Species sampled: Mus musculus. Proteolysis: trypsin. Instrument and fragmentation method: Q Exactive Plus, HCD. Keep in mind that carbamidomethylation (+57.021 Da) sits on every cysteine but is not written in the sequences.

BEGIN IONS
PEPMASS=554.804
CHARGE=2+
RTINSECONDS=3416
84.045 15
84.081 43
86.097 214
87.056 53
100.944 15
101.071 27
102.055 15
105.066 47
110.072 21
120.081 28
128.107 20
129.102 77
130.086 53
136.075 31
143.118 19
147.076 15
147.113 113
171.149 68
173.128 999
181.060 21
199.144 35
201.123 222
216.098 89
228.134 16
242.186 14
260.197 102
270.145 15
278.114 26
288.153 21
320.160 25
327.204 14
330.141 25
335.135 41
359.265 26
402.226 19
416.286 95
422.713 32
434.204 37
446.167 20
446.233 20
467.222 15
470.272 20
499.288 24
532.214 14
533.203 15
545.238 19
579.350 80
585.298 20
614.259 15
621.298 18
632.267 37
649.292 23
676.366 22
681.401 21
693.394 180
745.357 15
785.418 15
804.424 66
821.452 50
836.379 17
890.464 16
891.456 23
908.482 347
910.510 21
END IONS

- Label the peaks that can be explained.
  y1+: 147.113
y2+: 260.197
y3+: 359.265
y4+: 416.286
y5+: 579.350
y6+: 693.394
y7+: 821.452
y8+: 908.482
b2+: 201.123
b3+: 288.153
y1-H2O+: 129.102
y1-NH3+: 130.086
y2-H2O+: 242.186
y6-NH3+: 676.366
y7-NH3+: 804.424
y8-H2O+: 890.464
y8-NH3+: 891.456
y8-NH3++: 446.233
b3-H2O+: 270.145
a2+: 173.128
int(SQ): 216.098
int(NY): 278.114
int(YGV): 320.160
int(SQN): 330.141
int(NYG): 335.135
int(NYGV): 434.204
immonium Q-NH3: 84.045
immonium K-NH3: 84.081
immonium L/I: 86.097
immonium N: 87.056
immonium Q: 101.071
immonium Y: 136.075

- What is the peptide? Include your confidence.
  - SLSQNYGVLK	0.99

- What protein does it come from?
  Peroxiredoxin-2 (Prdx2, Q61171), residues 110 to 119.